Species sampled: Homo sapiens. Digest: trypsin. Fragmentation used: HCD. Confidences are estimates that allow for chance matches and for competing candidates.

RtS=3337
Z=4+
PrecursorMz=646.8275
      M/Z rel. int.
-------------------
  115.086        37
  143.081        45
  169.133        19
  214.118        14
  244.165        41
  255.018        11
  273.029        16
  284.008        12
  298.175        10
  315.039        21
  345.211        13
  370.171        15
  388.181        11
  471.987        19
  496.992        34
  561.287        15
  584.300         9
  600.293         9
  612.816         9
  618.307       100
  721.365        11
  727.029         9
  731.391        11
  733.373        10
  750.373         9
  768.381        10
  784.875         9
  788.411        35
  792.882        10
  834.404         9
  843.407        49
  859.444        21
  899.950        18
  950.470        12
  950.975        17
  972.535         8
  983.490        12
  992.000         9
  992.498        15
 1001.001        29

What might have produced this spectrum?
AAASSPVTTLTQTMHDLAGLGSETPK, confident, 99%

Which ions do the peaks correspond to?
a2: 115.086
b2: 143.081
b3: 214.118
y2: 244.165
int PVT: 298.175
y3: 345.211
b5-18: 370.171
b5: 388.181
y5: 561.287
b7: 584.300
y12^2: 612.816
y6: 618.307
y7: 731.391
b9-18: 768.381
y8: 788.411
y15^2: 792.882
y16-18^2: 834.404
y16^2: 843.407
y9: 859.444
y17^2: 899.950
y18^2: 950.470
y18^2 13C: 950.975
y10: 972.535
y19-18^2: 992.000
y19-18^2 13C: 992.498
y19^2: 1001.001

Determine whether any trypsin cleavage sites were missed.
Missed sites: 0.

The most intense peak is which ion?
It is y6 at m/z 618.307: the last 6 residues (GSETPK), charge 1+.

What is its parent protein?
M-phase inducer phosphatase 2 (CDC25B, P30305), residues 46 to 71.